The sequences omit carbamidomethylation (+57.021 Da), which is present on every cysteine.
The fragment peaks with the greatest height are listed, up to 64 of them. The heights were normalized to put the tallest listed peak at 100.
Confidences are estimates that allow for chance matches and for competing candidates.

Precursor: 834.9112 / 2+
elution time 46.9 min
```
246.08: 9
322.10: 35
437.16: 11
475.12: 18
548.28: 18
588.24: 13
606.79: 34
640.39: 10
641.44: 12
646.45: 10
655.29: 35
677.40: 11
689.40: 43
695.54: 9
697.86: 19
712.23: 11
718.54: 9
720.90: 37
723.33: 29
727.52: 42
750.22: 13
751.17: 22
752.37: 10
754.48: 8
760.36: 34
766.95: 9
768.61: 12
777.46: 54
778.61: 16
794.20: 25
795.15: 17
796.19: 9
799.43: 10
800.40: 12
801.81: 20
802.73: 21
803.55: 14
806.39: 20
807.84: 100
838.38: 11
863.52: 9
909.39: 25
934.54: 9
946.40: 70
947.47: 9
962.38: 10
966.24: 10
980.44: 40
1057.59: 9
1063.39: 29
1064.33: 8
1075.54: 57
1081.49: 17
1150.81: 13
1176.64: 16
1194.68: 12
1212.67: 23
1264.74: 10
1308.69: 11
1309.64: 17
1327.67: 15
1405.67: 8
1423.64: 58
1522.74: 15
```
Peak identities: y2 +VK 246.08 | y4 +ND 475.12 | y5 +L 588.24 | y6 +T 689.40 | y7 +A 760.36 | y9 +DA 946.40 | y10 +E 1075.54 | y11 +H 1212.67 | y11(2+) 606.79 | y12 +S(fo) 1327.67 | y13(2+) +L 720.90 | y14(2+) +L 777.46 | b6 723.33 | b7 +D 838.38 | b8 +A 909.39 | b9 +A 980.44 | b10 +T 1081.49 | b12 +LN 1308.69 | b13 +D 1423.64 | b14 +V 1522.74 | y12-H2O 1309.64 | b9-H2O 962.38 | b10-H2O 1063.39 | b11-H2O 1176.64 | b13-H2O 1405.67 | b12(2+) or y12-H2O(2+) 655.29 | y9 M+1 947.47 | b10-H2O M+1 1064.33
Interpretation: DLLS(fo)HEDAATLNDVK
Reliability: fairly confident, 90%
Molecular formula: C70H113N19O28
Theoretical neutral mass: 1667.8002 Da
Error: +4.6 ppm
Share of listed intensity explained: 55%
Backbone bonds with an ion: 14 of 14
Order not fixed by the main ion series: none

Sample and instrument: The study's record names Mus musculus and Rattus norvegicus. Experimental condition: material: brain membrane fraction; treatment: affinity purification with anti-NRX1-3; method: Orbitrap Elite, CID top10. The digesting enzyme was trypsin. For these spectra the fragmentation method was CID. MS2 resolution: low (0.5 m/z tolerance).